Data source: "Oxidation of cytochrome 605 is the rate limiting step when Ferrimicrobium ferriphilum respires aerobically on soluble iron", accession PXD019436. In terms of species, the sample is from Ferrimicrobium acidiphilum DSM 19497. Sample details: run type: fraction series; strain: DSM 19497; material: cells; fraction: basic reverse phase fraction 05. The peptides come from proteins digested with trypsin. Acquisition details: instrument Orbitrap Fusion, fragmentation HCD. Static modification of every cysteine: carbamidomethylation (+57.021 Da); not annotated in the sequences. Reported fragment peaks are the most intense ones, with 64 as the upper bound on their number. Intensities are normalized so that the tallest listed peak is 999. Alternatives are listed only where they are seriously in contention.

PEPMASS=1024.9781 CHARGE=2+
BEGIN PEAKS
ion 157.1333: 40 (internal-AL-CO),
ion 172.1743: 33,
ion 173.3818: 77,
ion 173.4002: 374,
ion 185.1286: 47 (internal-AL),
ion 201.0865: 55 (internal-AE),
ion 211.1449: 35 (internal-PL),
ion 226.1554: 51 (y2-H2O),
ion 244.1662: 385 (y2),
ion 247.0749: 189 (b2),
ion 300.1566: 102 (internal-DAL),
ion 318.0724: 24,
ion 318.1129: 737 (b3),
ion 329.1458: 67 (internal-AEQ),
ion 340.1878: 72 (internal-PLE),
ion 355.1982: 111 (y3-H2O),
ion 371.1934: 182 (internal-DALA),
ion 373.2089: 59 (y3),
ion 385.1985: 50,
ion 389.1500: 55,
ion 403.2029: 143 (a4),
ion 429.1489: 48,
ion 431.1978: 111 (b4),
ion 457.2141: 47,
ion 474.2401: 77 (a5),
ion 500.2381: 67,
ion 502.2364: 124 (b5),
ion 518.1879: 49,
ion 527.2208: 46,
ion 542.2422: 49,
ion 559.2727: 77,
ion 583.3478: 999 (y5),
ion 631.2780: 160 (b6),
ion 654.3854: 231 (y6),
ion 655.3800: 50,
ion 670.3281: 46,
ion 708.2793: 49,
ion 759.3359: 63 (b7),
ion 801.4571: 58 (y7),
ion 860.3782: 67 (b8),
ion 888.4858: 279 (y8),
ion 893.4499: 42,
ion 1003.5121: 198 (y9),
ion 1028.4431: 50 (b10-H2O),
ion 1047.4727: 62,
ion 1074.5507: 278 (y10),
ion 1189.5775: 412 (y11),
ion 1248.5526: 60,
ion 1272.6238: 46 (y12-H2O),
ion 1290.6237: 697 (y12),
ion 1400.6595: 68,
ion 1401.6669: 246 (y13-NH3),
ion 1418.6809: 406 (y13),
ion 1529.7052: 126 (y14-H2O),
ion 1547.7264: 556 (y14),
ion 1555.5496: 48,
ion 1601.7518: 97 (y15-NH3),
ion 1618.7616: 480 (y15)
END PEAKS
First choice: MDALAEQTDADSFAPLEPK
P(correct): 99%
Modifications: none; Elemental formula: C88H137N21O33S; Share of listed intensity explained: 85%; Backbone bonds with an ion: 15 of 18; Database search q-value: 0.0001; Protein: Catalase-peroxidase (katG, A0A0D8FQQ1); Location: 564-582; Measured neutral mass: 2047.942 Da; Order taken from the database: M1-D2, P15-L16, P18-K19